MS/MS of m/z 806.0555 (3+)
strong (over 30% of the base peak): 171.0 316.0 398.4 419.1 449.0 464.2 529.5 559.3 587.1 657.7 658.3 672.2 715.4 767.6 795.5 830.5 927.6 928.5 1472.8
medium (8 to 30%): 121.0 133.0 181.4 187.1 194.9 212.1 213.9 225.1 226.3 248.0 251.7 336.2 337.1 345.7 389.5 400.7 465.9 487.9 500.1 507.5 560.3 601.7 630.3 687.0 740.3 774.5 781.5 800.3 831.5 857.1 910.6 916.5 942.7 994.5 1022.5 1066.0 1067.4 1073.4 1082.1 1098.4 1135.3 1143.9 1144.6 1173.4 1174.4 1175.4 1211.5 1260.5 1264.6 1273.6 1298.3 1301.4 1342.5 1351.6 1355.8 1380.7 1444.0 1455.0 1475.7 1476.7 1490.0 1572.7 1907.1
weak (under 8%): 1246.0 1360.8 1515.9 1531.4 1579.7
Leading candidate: [+26.0157]-NRDFVHFDDTSEPPTETVRK (confidence 45%)
Explained peaks:
398.4: b6^2
464.2: y8^2
529.5: b8^2
559.3: b4
587.1: b9^2 or y15^3
630.3: a5
658.3: b5
715.4: y6-18
795.5: b6
800.3: prec-18^3
830.5: y7
831.5: y7 M+1
910.6: y8-17
927.6: y8
928.5: y8 M+1
1273.6: b10
1360.8: b11

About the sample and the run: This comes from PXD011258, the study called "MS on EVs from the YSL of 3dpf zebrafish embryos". Taxon: Danio rerio. Peptides were generated by digestion with trypsin. MS2 spectra: HCD, acquired on LTQ Orbitrap. Expect fragment mass errors of up to 0.5 m/z.